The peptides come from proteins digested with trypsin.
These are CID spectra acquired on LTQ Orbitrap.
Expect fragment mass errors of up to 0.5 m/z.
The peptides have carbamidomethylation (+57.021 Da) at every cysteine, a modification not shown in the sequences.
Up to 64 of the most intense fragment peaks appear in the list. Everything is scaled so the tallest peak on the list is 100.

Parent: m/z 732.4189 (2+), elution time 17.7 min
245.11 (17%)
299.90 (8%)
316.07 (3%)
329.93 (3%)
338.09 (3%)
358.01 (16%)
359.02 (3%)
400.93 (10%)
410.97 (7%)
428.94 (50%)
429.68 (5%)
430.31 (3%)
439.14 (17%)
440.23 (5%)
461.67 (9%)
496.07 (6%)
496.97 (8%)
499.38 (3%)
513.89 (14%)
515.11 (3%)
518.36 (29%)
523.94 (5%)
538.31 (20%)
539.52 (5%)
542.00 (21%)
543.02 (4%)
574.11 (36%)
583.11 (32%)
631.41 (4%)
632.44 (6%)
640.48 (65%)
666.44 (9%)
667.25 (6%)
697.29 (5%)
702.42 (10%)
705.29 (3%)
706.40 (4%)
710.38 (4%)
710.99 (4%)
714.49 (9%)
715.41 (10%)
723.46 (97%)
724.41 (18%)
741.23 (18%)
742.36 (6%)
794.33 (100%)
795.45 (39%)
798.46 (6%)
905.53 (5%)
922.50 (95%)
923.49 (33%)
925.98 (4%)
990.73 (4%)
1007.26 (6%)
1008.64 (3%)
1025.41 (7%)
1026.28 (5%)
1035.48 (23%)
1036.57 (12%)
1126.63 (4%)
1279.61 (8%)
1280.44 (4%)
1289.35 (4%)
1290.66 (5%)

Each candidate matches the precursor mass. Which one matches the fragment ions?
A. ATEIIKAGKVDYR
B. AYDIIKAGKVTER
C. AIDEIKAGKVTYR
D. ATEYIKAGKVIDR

AIDEIKAGKVTYR, listed as C. The number of matched b and y ions is 4 for A, 3 for B, 22 for C and 3 for D.

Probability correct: 0.99
Peak annotations: b3 299.90, y2 338.09, a4 400.93, b4-H2O 410.97, b4 428.94, y3 439.14, y3 13C 440.23, y8 2+ 461.67, y9 2+ 518.36, y4 538.31, b5 542.00, b5 13C 543.02, y10 2+ 583.11, y11 2+ 640.48, y5 666.44, y6-H2O 705.29, y6-NH3 706.40, b7 741.23, b7 13C 742.36, y7 794.33, y7 13C 795.45, b8 798.46, y8-NH3 905.53, y8 922.50, y8 13C 923.49, b10 1025.41, b10 13C 1026.28, y9 1035.48, y9 13C 1036.57, b11 1126.63, y11 1279.61, y11 13C 1280.44